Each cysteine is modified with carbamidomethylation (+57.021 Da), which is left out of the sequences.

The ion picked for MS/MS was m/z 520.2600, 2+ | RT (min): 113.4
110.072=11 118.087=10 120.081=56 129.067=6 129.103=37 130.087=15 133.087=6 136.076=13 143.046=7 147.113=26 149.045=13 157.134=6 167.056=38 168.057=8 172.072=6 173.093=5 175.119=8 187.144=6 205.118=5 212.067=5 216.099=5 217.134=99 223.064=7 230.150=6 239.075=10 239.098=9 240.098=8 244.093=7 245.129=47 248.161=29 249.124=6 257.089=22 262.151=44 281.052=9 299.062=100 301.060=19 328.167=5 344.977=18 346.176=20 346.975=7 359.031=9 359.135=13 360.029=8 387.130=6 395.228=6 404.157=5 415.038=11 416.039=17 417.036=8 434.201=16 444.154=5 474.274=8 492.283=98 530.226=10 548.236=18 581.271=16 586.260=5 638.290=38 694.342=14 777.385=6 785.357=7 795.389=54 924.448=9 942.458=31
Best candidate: PFTSDPFTK (confident)
PTMs: none | Explained intensity: 51% | Backbone bonds with an ion: 7 of 8 | Source protein: Epidermal growth factor receptor substrate 15-like 1 (EPS15L1, Q9UBC2) | Measured neutral mass: 1038.505 Da
Fragment assignments:
110.072=11[unknown] 118.087=10[unknown] 120.081=56[imm. F] 129.067=6[unknown] 129.103=37[y1-H2O] 130.087=15[y1-NH3] 133.087=6[unknown] 136.076=13[unknown] 143.046=7[unknown] 147.113=26[y1] 149.045=13[unknown] 157.134=6[unknown] 167.056=38[unknown] 168.057=8[unknown] 172.072=6[unknown] 173.093=5[unknown] 175.119=8[unknown] 187.144=6[unknown] 205.118=5[unknown] 212.067=5[unknown] 216.099=5[unknown] 217.134=99[a2] 223.064=7[unknown] 230.150=6[y2-H2O] 239.075=10[unknown] 239.098=9[unknown] 240.098=8[unknown] 244.093=7[unknown] 245.129=47[b2] 248.161=29[y2] 249.124=6[int. FT] 257.089=22[unknown] 262.151=44[unknown] 281.052=9[unknown] 299.062=100[unknown] 301.060=19[unknown] 328.167=5[b3-H2O] 344.977=18[unknown] 346.176=20[b3] 346.975=7[unknown] 359.031=9[unknown] 359.135=13[unknown] 360.029=8[unknown] 387.130=6[unknown] 395.228=6[y3] 404.157=5[unknown] 415.038=11[unknown] 416.039=17[unknown] 417.036=8[unknown] 434.201=16[unknown] 444.154=5[unknown] 474.274=8[y4-H2O] 492.283=98[y4] 530.226=10[b5-H2O] 548.236=18[b5] 581.271=16[unknown] 586.260=5[unknown] 638.290=38[unknown] 694.342=14[y6] 777.385=6[y7-H2O] 785.357=7[unknown] 795.389=54[y7] 924.448=9[y8-H2O] 942.458=31[y8]

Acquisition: The sample was sourced from Homo sapiens. MS/MS fragmentation: HCD.